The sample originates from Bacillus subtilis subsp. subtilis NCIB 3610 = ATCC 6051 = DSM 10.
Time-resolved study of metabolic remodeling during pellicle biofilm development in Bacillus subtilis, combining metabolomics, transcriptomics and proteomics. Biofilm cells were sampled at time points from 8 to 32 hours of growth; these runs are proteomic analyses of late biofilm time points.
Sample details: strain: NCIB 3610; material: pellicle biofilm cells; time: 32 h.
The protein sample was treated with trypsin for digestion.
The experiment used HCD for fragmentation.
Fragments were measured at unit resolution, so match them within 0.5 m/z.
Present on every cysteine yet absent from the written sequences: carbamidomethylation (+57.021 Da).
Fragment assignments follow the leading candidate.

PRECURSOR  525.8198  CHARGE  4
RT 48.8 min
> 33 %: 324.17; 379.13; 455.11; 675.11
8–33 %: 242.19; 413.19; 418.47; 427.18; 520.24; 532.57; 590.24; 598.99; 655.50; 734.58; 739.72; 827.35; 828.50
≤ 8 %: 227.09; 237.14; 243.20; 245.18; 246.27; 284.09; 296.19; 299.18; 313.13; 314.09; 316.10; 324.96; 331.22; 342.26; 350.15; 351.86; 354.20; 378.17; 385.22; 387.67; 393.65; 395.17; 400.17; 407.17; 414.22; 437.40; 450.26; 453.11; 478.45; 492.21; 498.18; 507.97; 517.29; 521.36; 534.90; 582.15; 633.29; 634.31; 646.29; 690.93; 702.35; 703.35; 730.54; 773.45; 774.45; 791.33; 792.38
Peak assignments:
237.14 → b2
350.15 → b3
379.13 → a4
407.17 → b4
520.24 → b5
521.36 → b5 iso1
598.99 → y11 2+
633.29 → b6
634.31 → b6 iso1
655.50 → y12 2+
734.58 → y14 2+
827.35 → y8
828.50 → y8 iso1
Interpretation: VHIGILSALQLKPGAQVEVK (high, 99%)
PTMs: none
Chemical formula: C96H166N26O26
Theoretical neutral mass: 2099.2467 Da
Precursor error: +1.6 ppm
Intensity explained: 29%
Bond coverage: 8 of 19
Protein match: Protein YmaB (ymaB, P50619)
Protein positions: 151-170
Taxon: Bacillus subtilis
Measured neutral mass: 2099.250 Da